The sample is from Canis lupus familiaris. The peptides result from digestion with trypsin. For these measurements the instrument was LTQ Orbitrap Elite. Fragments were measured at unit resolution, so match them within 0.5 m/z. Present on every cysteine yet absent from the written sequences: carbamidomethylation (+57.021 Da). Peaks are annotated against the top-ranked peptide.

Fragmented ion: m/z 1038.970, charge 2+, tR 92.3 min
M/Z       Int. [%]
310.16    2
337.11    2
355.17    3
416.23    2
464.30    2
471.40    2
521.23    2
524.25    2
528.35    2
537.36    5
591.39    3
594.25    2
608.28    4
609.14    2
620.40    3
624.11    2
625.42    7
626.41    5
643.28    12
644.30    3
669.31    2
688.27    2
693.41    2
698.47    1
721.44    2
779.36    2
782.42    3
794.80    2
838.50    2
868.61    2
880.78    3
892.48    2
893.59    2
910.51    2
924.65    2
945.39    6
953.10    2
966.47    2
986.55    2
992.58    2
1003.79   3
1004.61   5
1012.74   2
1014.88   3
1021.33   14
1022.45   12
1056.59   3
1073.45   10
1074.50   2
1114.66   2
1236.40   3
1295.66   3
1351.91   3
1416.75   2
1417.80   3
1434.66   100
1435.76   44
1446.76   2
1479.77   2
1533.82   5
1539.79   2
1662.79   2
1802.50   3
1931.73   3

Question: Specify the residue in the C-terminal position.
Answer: Lysine [K].

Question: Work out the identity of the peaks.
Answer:
537.36  y(4)
782.42  y(6)
945.39  y(7)
1073.45  y(8)
1236.40  y(9)
669.31  y(10)++
1434.66  y(11)
1533.82  y(12)
953.10  y(15)++
416.23  b(4)
643.28  b(6)
1004.61  b(9)
1295.66  b(11)
1056.59  y(8)-NH3
1417.80  y(11)-NH3
625.42  b(6)-H2O
986.55  b(9)-H2O
1114.66  b(10)-H2O
644.30  b(6) isotope
1074.50  y(8) isotope
1435.76  y(11) isotope

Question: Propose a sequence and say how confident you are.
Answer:
  TAQDQVPTYQYNMNFEK (firm)

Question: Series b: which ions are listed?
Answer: b4, b6, b9 and b11.